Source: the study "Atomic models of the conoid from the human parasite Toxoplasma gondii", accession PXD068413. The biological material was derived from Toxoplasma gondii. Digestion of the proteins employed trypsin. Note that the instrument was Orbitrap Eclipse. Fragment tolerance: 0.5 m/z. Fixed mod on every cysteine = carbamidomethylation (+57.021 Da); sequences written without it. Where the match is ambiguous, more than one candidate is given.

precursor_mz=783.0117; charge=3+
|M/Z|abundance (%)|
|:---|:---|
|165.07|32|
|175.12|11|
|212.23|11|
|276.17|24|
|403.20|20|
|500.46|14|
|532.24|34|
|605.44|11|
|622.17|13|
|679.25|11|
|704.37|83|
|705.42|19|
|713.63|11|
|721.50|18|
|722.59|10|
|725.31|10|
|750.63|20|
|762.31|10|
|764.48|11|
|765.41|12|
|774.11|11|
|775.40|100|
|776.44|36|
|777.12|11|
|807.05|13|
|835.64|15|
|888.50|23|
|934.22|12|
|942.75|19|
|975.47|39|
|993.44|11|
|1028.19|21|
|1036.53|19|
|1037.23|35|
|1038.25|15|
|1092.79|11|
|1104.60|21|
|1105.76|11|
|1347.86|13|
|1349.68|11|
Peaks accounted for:
| m/z | ion |
|---|---|
| 175.12 | y1 |
| 276.17 | b2 |
| 403.20 | y4 |
| 532.24 | y5 |
| 622.17 | b11^2+ |
| 704.37 | y7 |
| 705.42 | y7 M+1 |
| 721.50 | b13-H2O^2+ |
| 775.40 | y8 |
| 776.44 | y8 M+1 |
| 777.12 | precursor-H2O^3+ |
| 807.05 | y15^2+ |
| 835.64 | y16^2+ |
| 888.50 | y9 |
| 942.75 | y18^2+ |
| 975.47 | y10 |
| 1036.53 | y20^2+ |
| 1104.60 | y11 |
| 1105.76 | y11 M+1 |
Match: M[Oxidation]QSTTLGHQNEESLAGDEGGNR (0.99)
Modified residues: oxidation on M1 | Chemical formula: C91H147N31O40S | Theoretical neutral mass: 2346.0142 Da | Error: -0.4 ppm | Bond coverage: 12 of 21 | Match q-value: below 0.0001 | Protein's organism: Toxoplasma gondii | Measured neutral mass: 2346.013 Da